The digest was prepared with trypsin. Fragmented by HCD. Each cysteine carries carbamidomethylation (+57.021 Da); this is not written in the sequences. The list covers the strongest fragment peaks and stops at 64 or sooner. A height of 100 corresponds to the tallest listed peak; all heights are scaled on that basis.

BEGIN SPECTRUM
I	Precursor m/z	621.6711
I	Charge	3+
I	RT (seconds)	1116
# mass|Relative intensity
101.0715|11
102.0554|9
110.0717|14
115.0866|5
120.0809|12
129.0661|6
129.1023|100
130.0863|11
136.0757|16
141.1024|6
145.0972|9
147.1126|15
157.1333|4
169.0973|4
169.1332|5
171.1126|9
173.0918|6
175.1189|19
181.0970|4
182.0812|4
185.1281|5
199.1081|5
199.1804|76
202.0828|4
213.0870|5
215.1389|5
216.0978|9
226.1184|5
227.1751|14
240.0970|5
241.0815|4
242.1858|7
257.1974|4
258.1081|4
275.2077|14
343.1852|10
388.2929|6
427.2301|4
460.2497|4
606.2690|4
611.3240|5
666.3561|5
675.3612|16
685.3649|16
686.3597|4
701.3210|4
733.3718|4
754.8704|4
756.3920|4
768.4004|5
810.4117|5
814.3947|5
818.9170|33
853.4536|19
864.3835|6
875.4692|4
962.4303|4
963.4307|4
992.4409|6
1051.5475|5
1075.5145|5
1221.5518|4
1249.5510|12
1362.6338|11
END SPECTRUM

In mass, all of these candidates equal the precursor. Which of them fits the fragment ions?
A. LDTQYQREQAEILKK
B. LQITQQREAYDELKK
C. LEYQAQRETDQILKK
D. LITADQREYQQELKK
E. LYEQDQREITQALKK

Selected: D, LITADQREYQQELKK. Number of matched b and y ions: 5 for A, 4 for B, 5 for C, 7 for D and 4 for E.

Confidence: 0.99
Ions assigned:
- imm Q, 101.0715
- imm E, 102.0554
- y1-H2O, 129.1023
- y1-NH3, 130.0863
- imm Y, 136.0757
- y1, 147.1126
- a2, 199.1804
- b2, 227.1751
- y2-H2O, 257.1974
- y2, 275.2077
- y3, 388.2929
- y7-NH3^2+, 460.2497
- y10-H2O^2+, 666.3561
- y10^2+, 675.3612
- y12^2+, 768.4004
- y13-NH3^2+, 810.4117
- y13^2+, 818.9170